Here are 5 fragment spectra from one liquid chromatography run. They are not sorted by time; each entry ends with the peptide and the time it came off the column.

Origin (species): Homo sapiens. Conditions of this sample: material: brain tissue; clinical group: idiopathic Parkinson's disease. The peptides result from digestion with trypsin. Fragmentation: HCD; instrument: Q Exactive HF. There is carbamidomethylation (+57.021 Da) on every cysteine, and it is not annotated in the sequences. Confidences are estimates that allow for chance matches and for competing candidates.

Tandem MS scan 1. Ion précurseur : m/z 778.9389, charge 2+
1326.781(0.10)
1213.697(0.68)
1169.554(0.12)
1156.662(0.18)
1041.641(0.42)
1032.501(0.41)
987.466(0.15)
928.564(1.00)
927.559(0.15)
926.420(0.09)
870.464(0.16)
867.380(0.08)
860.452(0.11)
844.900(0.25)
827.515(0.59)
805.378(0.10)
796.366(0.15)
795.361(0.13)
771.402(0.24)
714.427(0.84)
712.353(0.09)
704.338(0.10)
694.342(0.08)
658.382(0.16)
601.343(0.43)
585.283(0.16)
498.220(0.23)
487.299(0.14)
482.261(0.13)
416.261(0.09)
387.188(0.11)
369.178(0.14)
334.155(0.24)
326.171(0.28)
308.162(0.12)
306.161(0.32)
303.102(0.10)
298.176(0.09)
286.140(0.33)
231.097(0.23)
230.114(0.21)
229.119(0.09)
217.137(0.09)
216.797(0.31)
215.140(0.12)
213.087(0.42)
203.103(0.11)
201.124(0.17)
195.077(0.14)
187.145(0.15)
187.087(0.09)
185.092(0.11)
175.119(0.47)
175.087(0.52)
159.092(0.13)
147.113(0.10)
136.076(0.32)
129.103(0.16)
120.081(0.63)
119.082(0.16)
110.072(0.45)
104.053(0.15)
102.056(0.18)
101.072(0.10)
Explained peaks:
m/z 175.119: y1 +R
m/z 416.261: y3 +QL
m/z 487.299: y4 +A
m/z 601.343: y5 +N
m/z 714.427: y6 +L
m/z 827.515: y7 +I
m/z 928.564: y8 +T
m/z 1041.641: y9 +L
m/z 1156.662: y10 +D
m/z 1213.697: y11 +G
m/z 1326.781: y12 +I
m/z 231.097: b2 +ET
m/z 213.087: b2-H2O
m/z 326.171: b3-H2O
m/z 498.220: b5-H2O
m/z 712.353: b7-H2O
m/z 102.056: a1
m/z 203.103: a2
m/z 187.145: internal TI-CO
m/z 201.124: internal DL-CO
m/z 215.140: internal TI
m/z 229.119: internal DL
m/z 286.140: internal IGD
m/z 387.188: internal TIGD
m/z 101.072: imm. Q
ID: ETIGDLTILNAQLR
Chance of being right: 0.99
Retention time: 145.3 min

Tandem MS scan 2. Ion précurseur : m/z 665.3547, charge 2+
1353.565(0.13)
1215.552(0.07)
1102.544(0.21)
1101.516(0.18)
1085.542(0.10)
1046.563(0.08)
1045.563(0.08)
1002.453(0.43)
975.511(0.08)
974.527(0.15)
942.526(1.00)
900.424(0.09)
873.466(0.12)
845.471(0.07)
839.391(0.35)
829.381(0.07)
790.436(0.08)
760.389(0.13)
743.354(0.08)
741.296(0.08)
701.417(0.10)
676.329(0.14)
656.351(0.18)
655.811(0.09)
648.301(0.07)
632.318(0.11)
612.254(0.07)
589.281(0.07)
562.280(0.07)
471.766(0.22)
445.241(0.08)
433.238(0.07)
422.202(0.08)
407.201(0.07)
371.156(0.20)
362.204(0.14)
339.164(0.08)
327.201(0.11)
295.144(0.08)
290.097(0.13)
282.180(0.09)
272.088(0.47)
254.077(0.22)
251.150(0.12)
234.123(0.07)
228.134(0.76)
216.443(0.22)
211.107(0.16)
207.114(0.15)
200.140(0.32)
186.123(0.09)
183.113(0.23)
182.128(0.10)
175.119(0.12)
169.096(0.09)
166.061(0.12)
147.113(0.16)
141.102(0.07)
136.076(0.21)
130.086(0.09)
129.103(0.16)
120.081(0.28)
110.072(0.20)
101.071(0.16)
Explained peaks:
m/z 147.113: y1 +K
m/z 632.318: y5
m/z 760.389: y6 +Q
m/z 873.466: y7 +L
m/z 974.527: y8 +T
m/z 228.134: b2 +QV
m/z 129.103: y1-H2O
m/z 130.086: y1-NH3
m/z 743.354: y6-NH3
m/z 1085.542: y9-NH3
m/z 211.107: b2-NH3
m/z 339.164: b3-NH3
m/z 101.071: a1
m/z 200.140: a2
m/z 656.351: precursor-H2O 2+
ID: QVQTLQDELQK
Chance of being right: 0.99
Likely interfering peptide: INVYYNEATGGK [z=2] - b3 327.201, y4 362.204, y5 433.238, y6 562.280, y7 676.329, y8 839.391, y9 1002.453, y10 1101.516
Retention time: 67.9 min

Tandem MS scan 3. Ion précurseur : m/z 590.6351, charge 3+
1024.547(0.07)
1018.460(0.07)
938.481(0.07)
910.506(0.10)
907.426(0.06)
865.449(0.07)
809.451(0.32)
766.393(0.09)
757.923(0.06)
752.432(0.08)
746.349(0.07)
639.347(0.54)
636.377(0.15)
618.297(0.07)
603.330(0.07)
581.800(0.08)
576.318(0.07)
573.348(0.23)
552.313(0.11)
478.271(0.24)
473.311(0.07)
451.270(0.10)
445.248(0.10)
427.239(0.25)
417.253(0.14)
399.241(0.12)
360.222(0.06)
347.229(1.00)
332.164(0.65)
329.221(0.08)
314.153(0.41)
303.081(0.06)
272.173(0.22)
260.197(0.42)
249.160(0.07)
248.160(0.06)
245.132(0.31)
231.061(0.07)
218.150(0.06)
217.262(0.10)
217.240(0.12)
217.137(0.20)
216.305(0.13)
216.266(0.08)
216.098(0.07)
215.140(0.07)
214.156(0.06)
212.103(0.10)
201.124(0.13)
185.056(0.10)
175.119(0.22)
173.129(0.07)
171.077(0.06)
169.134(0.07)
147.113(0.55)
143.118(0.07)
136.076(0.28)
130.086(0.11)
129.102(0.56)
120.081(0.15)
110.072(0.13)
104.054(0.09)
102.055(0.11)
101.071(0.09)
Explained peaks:
m/z 175.119: y1 +R
m/z 451.270: y3 +LY
m/z 552.313: y4 +T
m/z 639.347: y5 +S
m/z 752.432: y6 +I
m/z 809.451: y7 +G
m/z 910.506: y8 +T
m/z 1024.547: y9 +N
m/z 618.297: b6
m/z 746.349: b7 +Q
m/z 1018.460: b10 +NTG
m/z 101.071: imm. Q
m/z 104.054: imm. M
m/z 136.076: imm. Y
ID: KDAMTAQNTGISTLYR
Chance of being right: 0.99
Retention time: 80.4 min

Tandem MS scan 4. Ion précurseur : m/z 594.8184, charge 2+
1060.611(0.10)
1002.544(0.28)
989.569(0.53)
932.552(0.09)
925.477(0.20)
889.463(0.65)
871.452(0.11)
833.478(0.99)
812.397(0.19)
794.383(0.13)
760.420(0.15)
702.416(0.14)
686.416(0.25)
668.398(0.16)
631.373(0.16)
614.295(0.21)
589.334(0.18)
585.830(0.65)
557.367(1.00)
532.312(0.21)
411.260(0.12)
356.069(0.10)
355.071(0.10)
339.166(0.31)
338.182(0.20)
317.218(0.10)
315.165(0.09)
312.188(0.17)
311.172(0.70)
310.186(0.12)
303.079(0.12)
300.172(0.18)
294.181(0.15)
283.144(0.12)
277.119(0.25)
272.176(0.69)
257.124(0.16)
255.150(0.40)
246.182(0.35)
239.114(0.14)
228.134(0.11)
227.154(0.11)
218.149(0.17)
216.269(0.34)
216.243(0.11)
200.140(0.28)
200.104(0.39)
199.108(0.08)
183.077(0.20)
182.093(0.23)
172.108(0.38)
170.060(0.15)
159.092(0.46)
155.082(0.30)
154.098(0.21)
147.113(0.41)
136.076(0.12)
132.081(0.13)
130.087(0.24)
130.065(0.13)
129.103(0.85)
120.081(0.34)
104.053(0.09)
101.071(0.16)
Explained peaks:
m/z 147.113: y1 +K
m/z 218.149: y2 +A
m/z 317.218: y3 +V
m/z 532.312: y5 +SQ
m/z 631.373: y6 +V
m/z 760.420: y7 +E
m/z 889.463: y8 +E
m/z 1002.544: y9 +L
m/z 300.172: b2 +WL
m/z 129.103: y1-H2O
m/z 130.087: y1-NH3
m/z 200.140: y2-H2O
m/z 871.452: y8-H2O
m/z 272.176: a2
m/z 315.165: internal VSQ
m/z 101.071: imm. Q
m/z 159.092: imm. W
ID: WLEEVSQVAK
Chance of being right: 0.99
Likely interfering peptide: QAGVFEPTIVK [z=2] - b2 200.104, y2 246.182, b3 257.124, y5 557.367, y7 833.478, y9 989.569, y10 1060.611
Retention time: 96.6 min

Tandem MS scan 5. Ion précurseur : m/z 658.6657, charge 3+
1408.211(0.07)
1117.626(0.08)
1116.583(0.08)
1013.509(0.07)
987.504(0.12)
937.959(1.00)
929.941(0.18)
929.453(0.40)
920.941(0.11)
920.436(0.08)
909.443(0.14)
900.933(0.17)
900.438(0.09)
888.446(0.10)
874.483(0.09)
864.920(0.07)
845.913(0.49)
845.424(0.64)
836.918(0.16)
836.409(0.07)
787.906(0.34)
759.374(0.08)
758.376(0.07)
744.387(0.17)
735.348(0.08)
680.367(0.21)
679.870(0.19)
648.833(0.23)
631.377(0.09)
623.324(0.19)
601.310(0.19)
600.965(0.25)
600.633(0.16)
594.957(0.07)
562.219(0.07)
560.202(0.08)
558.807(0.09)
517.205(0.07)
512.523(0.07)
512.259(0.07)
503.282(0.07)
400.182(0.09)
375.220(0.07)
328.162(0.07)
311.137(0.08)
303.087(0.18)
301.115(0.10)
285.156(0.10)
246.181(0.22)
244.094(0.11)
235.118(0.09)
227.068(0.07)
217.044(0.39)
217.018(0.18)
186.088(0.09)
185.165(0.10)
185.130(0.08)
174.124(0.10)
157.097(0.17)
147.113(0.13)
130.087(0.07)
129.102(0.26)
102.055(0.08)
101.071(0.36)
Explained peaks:
m/z 147.113: y1 +K
m/z 246.181: y2 +V
m/z 375.220: y3 +E
m/z 503.282: y4 +Q
m/z 631.377: y5 +K
m/z 558.807: y9 2+
m/z 623.324: y10 2+ +E
m/z 679.870: y11 2+ +L
m/z 744.387: y12 2+ +E
m/z 787.906: y13 2+ +S
m/z 845.424: y14 2+ +D
m/z 909.443: y15 2+ +Q
m/z 937.959: y16 2+ +G
m/z 157.097: b2 +VG
m/z 285.156: b3 +Q
m/z 400.182: b4 +D
m/z 130.087: y1-NH3
m/z 836.409: y14-H2O 2+
m/z 900.438: y15-H2O 2+
m/z 900.933: y15-NH3 2+
m/z 929.453: y16-NH3 2+
m/z 129.102: a2
m/z 186.088: internal GQ
m/z 244.094: internal QD
m/z 301.115: internal GQD
m/z 101.071: imm. Q
m/z 102.055: imm. E
m/z 680.367: y11 2+ M+1
ID: VGQDSELENQDKKQEVK
Chance of being right: 0.99
Retention time: 28.7 min